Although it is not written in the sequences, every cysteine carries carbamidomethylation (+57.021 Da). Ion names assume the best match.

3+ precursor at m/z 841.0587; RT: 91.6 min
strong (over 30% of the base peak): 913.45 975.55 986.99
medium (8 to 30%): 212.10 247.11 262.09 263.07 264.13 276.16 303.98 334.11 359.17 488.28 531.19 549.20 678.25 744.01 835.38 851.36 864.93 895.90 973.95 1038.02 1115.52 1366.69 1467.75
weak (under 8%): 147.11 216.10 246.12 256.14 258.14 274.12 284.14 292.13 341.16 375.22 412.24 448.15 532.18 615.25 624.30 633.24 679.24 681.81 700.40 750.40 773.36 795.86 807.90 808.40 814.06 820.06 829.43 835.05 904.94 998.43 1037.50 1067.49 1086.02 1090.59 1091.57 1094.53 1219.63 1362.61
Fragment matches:
147.11: y1 +K
276.16: y2 +E
375.22: y3 +V
750.40: y6 +FEV
975.55: y8 +PK
488.28: y8++
1090.59: y9 +D
1219.63: y10 +E
1366.69: y11 +F
1467.75: y12 +T
807.90: y13++ +F
864.93: y14++ +N
913.45: y15++ +P
986.99: y16++ +F
1037.50: y17++ +T
1094.53: y18++ +N
334.11: b3 +ADM(ox)
448.15: b4 +N
549.20: b5 +T
258.14: y2-H2O
904.94: y15-NH3++
1086.02: y18-NH3++
531.19: b5-H2O
678.25: b6-H2O
679.24: b6-NH3
835.05: p-H2O+++
835.38: p-NH3+++
212.10: int PN
216.10: int NT
262.09: int M(ox)N
263.07: int DM(ox)
359.17: int FPN
700.40: int PKFEVV
808.40: y13++ iso1
Rank 1: ADM(ox)NTFPNFTFEDPKFEVVEK (near certain, 99%)
Mods: oxidation on M3 | Elemental formula: C115H165N25O37S | Theoretical neutral mass: 2520.1519 Da | Error: +0.9 ppm | Share of listed intensity explained: 64% | Bond coverage: 15 of 20 | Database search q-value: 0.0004 | Organism: Bos taurus | Residues the ladder does not order: A1-M3, P14-K15, F16-V18

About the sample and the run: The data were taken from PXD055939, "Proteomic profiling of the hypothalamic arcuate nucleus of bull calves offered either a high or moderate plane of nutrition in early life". The analysed material came from Bos taurus. Conditions of this sample: material: hypothalamic arcuate nucleus. Cleaved with trypsin. Acquired on Q Exactive HF with HCD.